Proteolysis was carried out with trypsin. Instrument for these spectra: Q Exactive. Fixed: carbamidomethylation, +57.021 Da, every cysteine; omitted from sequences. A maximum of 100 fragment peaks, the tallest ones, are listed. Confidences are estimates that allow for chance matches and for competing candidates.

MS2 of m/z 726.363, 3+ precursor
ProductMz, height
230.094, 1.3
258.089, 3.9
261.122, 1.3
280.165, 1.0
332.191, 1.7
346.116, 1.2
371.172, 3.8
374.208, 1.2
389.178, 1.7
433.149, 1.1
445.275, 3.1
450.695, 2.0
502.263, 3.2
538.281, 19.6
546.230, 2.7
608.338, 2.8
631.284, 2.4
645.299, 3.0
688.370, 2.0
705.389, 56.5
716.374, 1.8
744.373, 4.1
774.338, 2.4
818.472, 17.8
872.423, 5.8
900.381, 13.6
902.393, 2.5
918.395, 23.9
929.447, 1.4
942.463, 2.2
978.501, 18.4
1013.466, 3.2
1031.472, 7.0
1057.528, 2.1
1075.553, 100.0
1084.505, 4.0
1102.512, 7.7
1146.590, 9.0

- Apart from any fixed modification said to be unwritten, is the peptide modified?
  No modification to report.

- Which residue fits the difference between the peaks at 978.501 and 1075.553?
  A gap of 97.052 fits proline (P), residue mass 97.053.

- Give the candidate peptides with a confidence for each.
  1. LSCGQVESGLAPCLPYLQGK 0.99

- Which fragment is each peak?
  PC-CO internal 230.094
PC internal 258.089
PY internal 261.122
y3 332.191
CGQ internal 346.116
PCL internal 371.172
LPY internal 374.208
SCGQ internal 433.149
y4 445.275
PYLQ internal 502.263
y9++ 538.281
b5 546.230
y5 608.338
PCLPY internal 631.284
b6 645.299
y6 705.389
PCLPYL internal 744.373
b7 774.338
y7 818.472
b9-H2O 900.381
b9 918.395
y8 978.501
b10-H2O 1013.466
b10 1031.472
y9 1075.553
b11-H2O 1084.505
b11 1102.512
y10 1146.590

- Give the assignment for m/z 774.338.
  It is b7 at m/z 774.338: the first 7 residues (LSCGQVE), charge 1+.

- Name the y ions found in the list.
  y3, y4, y5, y6, y7, y8, y9 and y10.

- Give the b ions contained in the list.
  b5, b6, b7, b9, b10 and b11.

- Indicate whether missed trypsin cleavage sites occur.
  It has none.